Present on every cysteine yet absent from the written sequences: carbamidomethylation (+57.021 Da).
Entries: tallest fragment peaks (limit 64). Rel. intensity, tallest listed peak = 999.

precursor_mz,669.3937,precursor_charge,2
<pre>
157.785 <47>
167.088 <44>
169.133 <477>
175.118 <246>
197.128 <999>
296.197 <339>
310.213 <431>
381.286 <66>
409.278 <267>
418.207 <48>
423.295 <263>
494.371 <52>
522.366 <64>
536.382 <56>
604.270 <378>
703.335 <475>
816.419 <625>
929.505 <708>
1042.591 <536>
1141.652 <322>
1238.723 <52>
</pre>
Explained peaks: {"169.133": "a2", "175.118": "y1", "197.128": "b2", "296.197": "b3", "310.213": "int PVI", "381.286": "a4", "409.278": "b4", "418.207": "y3", "423.295": "int PVIL", "494.371": "a5", "522.366": "b5", "536.382": "int PVILI", "604.270": "y5", "703.335": "y6", "816.419": "y7", "929.505": "y8", "1042.591": "y9", "1141.652": "y10", "1238.723": "y11"}
Ranked matches:
1) VPVILIVGEQDR | near certain, 99%
Mods: none
Theoretical neutral mass: 1336.7715 Da
Intensity explained: 99%
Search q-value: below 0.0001
From protein: Threonine--tRNA ligase (thrS, A0AAD3X8C7)
Location: 607-618
Precursor neutral mass: 1336.773 Da
Order taken from the database: G8-E9, Q10-D11

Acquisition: The sample was taken from Microbacterium sp. The sample: strain: Viu2A. Proteins were digested with trypsin. Spectra from Q Exactive HF.